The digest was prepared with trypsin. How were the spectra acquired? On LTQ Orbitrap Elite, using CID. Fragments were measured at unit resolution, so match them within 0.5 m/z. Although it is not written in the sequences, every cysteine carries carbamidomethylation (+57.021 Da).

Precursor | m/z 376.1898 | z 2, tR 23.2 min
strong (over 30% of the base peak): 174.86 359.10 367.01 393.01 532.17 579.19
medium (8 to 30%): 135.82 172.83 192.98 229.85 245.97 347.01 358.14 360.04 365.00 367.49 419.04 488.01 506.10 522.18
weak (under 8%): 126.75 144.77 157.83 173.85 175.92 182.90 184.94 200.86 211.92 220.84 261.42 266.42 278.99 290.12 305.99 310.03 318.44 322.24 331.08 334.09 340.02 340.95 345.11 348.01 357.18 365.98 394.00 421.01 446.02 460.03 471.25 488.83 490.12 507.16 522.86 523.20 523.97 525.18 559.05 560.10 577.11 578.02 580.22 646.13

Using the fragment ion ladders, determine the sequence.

The uncharged mass of the precursor at m/z 376.1898 (2+) is 750.365 Da.

y series read C-terminus first; origin at water plus a proton (19.018):
y1 174.86: +155.84 = R
y2 245.97: +71.11 = A
y3 359.10: +113.13 = L/I
y4 522.18: +163.08 = Y
y5 579.19: +57.01 = G
Difference between MH+ and the last y ion: 172.18 = a gap, perhaps A + T, or D + G

b series, N-terminal residue first, counted from a proton (1.007):
b2 172.83: +171.82 = a gap, perhaps A + T, or D + G
b3 229.85: +57.02 = G
b4 393.01: +163.16 = Y
b5 506.10: +113.09 = L/I
b6 577.11: +71.01 = A
Gap from the last b ion to MH+ - H2O: 156.25 = R

What the steps support is {171.82}GYLAR; they leave the rest open. Each L may be isoleucine.

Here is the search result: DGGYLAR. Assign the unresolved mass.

171.82 = DG (calculated 172.048)
Its calculated mass is 750.366 Da, and the precursor gives 750.365.

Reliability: 99%
Annotated peaks: y1 (174.86) | y2 (245.97) | y3 (359.10) | y4 (522.18) | y5 (579.19) | b2 (172.83) | b3 (229.85) | b4 (393.01) | b5 (506.10) | b6 (577.11) | b3-H2O (211.92) | b5-H2O (488.01) | b6-H2O (559.05) | a4 (365.00) | precursor-H2O 2+ (367.01) | imm(Y) (135.82) | y3 isotope (360.04) | b4 isotope (394.00) | b5-H2O isotope (488.83) | b5 isotope (507.16) | b6-H2O isotope (560.10) | y5 isotope (580.22)